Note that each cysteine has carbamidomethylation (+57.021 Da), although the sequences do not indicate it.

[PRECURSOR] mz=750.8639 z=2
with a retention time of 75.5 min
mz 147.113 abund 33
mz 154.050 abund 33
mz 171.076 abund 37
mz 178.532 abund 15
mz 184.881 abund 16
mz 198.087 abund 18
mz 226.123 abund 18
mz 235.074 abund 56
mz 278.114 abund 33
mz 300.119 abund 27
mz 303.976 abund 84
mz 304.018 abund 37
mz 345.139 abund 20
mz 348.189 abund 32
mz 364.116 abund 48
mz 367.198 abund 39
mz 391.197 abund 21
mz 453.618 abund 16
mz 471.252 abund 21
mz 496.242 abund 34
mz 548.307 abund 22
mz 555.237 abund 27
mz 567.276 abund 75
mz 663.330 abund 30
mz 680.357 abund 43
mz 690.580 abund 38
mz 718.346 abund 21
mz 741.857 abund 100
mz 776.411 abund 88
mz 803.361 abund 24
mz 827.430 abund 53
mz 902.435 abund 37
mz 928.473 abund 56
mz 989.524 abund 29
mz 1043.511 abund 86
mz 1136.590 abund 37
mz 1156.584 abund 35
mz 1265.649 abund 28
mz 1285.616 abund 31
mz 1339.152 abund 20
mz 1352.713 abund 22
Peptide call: QSELDTFIAEGYK
How sure: very high, 99%
Modified residues: none | Intensity explained: 46% | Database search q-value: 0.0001 | Species: Danio rerio | Stretches of unproven order: Q1-S2, G11-Y12
Assigned peaks: 147.113: y1 | 198.087: b2-18 | 345.139: b3 | 367.198: y3 | 496.242: y4 | 555.237: b5-18 | 567.276: y5 | 663.330: y6-17 | 680.357: y6 | 741.857: precursor-18^2+ | 803.361: b7-18 | 827.430: y7 | 928.473: y8 | 1043.511: y9 | 1156.584: y10 | 1285.616: y11

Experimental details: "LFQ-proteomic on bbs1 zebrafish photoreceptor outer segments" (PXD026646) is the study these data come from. Sampled organism(s): Danio rerio. Recorded for this sample: material: photoreceptor outer segments (retina); genotype: bbs1 knockout; time: adult, 5 months; extract: sucrose gradient enriched outer segments. The sample was digested using trypsin. How were the spectra acquired? On Q Exactive HF, using HCD.